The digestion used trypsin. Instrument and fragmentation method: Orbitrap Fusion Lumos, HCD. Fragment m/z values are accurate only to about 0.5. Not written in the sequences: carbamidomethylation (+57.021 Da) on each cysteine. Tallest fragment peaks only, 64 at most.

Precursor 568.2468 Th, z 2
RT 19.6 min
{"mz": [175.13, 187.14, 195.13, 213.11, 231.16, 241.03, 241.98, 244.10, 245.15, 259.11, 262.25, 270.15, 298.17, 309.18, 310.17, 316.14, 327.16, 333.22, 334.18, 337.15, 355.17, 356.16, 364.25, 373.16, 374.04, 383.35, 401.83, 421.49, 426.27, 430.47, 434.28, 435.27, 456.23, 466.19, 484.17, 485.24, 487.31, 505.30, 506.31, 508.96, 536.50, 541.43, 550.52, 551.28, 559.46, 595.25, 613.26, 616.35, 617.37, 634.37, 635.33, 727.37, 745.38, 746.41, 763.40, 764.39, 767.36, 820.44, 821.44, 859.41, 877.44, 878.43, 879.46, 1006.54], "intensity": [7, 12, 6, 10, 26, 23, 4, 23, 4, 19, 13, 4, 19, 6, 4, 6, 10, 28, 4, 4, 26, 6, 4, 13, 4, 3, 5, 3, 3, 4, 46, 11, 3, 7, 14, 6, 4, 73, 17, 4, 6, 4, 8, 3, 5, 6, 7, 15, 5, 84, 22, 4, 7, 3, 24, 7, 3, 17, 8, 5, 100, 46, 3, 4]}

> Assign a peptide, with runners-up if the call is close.
EEGGEEATASR
Conf.: 99%
Alternative assignments: none in contention

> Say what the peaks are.
y1 (175.13); y2 (262.25); y3 (333.22); y4 (434.28); y5 (505.30); y6 (634.37); y7 (763.40); y8 (820.44); y9 (877.44); y10 (1006.54); b2 (259.11); b3 (316.14); b4 (373.16); y5-H2O (487.31); y6-H2O (616.35); y7-H2O (745.38); y9-H2O (859.41); b2-H2O (241.03); b3-H2O (298.17); b4-H2O (355.17); b5-H2O (484.17); b6-H2O (613.26); a2 (231.16); y2-H2O or y5-H2O++ (244.10); b4 M+1 (374.04); y4 M+1 (435.27); b5-H2O M+1 (485.24); y5 M+1 (506.31); y6 M+1 (635.33); y7 M+1 (764.39); y8 M+1 (821.44); y9 M+1 (878.43)

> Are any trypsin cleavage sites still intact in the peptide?
No missed sites.

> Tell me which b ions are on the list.
b2, b3 and b4.

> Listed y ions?
y1, y2, y3, y4, y5, y6, y7, y8, y9 and y10.